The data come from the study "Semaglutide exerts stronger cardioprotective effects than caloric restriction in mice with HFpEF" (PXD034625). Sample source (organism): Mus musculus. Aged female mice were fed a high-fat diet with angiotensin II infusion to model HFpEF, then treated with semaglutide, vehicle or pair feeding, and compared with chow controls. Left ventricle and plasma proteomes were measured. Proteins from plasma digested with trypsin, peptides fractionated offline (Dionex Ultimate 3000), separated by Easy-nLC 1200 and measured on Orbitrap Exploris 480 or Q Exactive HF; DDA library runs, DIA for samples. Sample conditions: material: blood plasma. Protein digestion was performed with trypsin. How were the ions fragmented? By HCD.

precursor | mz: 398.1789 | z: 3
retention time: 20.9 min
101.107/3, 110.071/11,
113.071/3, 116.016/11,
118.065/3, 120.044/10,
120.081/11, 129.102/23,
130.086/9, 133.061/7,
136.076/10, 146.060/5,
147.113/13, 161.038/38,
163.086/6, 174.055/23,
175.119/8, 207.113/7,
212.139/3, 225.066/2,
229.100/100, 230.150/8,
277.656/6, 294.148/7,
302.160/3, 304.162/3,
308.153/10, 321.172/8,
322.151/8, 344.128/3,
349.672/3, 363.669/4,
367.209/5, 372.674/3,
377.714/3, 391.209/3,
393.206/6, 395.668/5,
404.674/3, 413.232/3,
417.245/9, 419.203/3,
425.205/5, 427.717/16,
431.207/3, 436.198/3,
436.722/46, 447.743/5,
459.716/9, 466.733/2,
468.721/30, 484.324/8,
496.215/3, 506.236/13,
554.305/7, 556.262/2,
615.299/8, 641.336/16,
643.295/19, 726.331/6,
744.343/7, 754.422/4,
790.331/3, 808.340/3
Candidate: C[Pyro-carbamidomethyl]ISFRDHM[Oxidation]K
Probability: 60%
Close rivals: none of these [40%]
Peak annotations: 147.113 -> y1+; 294.148 -> y2+; 431.207 -> y3+; 425.205 -> y6++; 468.721 -> y7++; 344.128 -> b3+; 129.102 -> y1-H2O+; 130.086 -> y1-NH3+; 230.150 -> y2-CH4SO+; 367.209 -> y3-CH4SO+; 393.206 -> y6-CH4SO++; 436.722 -> y7-CH4SO++; 459.716 -> y7-H2O++; 116.016 -> a1+; 229.100 -> a2+; 391.209 -> internal SFR; 419.203 -> internal FRD; 506.236 -> internal SFRD; 556.262 -> internal FRDH; 101.107 -> imm(K); 110.071 -> imm(H); 120.081 -> imm(F)